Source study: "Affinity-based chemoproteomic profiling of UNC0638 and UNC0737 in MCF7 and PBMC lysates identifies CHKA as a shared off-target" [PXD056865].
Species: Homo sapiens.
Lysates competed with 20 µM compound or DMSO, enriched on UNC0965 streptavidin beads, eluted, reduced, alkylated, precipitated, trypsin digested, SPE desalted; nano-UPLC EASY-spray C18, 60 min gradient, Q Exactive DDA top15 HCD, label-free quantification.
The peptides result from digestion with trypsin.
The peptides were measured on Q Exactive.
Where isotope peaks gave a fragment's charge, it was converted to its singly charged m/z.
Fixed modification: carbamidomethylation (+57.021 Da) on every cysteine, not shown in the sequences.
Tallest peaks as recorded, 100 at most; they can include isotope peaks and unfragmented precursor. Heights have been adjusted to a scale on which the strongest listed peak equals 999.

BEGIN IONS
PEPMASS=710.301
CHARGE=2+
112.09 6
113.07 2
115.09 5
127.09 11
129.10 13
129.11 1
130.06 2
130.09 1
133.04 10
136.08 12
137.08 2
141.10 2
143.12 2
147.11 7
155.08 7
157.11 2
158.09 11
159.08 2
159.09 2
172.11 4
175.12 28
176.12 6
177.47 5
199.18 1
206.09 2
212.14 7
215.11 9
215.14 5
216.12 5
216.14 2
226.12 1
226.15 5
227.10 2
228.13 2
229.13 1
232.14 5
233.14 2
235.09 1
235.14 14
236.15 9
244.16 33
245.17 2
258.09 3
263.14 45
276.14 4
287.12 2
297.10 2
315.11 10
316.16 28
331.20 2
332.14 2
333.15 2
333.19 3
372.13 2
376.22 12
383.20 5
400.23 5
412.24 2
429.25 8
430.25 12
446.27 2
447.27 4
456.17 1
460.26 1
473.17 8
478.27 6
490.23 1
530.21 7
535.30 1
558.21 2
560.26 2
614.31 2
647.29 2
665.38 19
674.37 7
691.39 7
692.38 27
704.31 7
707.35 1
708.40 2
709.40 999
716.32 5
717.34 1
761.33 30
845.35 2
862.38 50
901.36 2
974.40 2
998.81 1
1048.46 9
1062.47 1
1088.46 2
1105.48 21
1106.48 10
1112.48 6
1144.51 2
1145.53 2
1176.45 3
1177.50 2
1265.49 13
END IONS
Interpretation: GPCGWTGGSCPQR [confident]
Bond coverage: 10 of 12
Protein match: Multimerin-1 (MMRN1, Q13201)
Species: Homo sapiens
Measured neutral mass: 1418.587 Da
Stretches of unproven order: G1-P2, P11-Q12
Assignments: y1 175.12, y3 400.23, y4 560.26, y5 647.29, y6 704.31, y7 761.33, y8 862.38, y9 1048.46, y10 1105.48, y11 1265.49, b2 155.08, b3 315.11, b4 372.13, b5 558.21, y1-H2O 157.11, y1-NH3 158.09, y3-NH3 383.20, y8-NH3 845.35, y10-NH3 1088.46, b3-H2O 297.10, a2 127.09, a3 287.12, a5 530.21, immonium R-NH3 112.09, immonium R 129.11, immonium C(cam) 133.04, y1-NH3 13C 159.09, y1 13C 176.12